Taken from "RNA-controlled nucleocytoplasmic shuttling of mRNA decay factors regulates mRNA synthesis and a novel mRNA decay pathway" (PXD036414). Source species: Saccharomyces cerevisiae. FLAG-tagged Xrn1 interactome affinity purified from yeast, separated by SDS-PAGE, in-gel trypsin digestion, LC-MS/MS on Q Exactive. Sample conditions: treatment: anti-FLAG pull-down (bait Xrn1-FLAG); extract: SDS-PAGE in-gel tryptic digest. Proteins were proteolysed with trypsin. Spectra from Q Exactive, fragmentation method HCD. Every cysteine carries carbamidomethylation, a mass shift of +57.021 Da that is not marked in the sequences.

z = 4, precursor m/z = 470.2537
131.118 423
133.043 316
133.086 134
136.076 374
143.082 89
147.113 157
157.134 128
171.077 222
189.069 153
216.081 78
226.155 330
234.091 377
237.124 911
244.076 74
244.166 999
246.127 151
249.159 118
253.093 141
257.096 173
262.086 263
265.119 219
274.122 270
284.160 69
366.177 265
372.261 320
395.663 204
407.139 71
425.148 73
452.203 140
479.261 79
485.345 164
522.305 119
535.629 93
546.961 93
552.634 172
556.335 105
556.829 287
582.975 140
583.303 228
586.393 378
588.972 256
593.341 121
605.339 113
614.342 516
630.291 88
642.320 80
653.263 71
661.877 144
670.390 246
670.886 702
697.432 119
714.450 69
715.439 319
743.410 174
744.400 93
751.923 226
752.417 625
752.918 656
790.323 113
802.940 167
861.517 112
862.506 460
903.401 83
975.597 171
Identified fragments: 147.113 [y1] | 244.166 [y2] | 372.261 [y3] | 485.345 [y4] | 586.393 [y5] | 715.439 [y6] | 862.506 [y7] | 975.597 [y8] | 556.829 [y9++] | 614.342 [y10++] | 670.886 [y11++] | 752.417 [y12++] | 802.940 [y13++] | 535.629 [y13+++] | 588.972 [y14+++] | 274.122 [b2] | 903.401 [b7] | 452.203 [b7++] | 226.155 [y2-H2O] | 697.432 [y6-H2O] | 605.339 [y10-H2O++] | 661.877 [y11-H2O++] | 743.410 [y12-H2O++] | 246.127 [a2] | 234.091 [int CT-CO] | 237.124 [int TY-CO] | 244.076 [int CT-H2O] | 253.093 [int DH] | 262.086 [int CT] | 265.119 [int TY] | 366.177 [int IDH] | 407.139 [int CTY-H2O] | 425.148 [int CTY] | 479.261 [int IDHL] | 133.043 [imm(C(cam))] | 136.076 [imm(Y)] | 752.918 [y12++ 13C]
Best candidate: ICTYIDHLFQ(deam)TIKPK
Probability correct: 0.98
Molecular formula: C87H136N20O24S | Precursor error: +5.3 ppm | Backbone bonds with an ion: 14 of 14 | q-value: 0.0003 | Protein match: 5'-3' exoribonuclease 1 (XRN1, P22147) | Protein positions: 64-78 | Protein's organism: Saccharomyces cerevisiae | Neutral mass: 1876.986 Da | Stretches of unproven order: none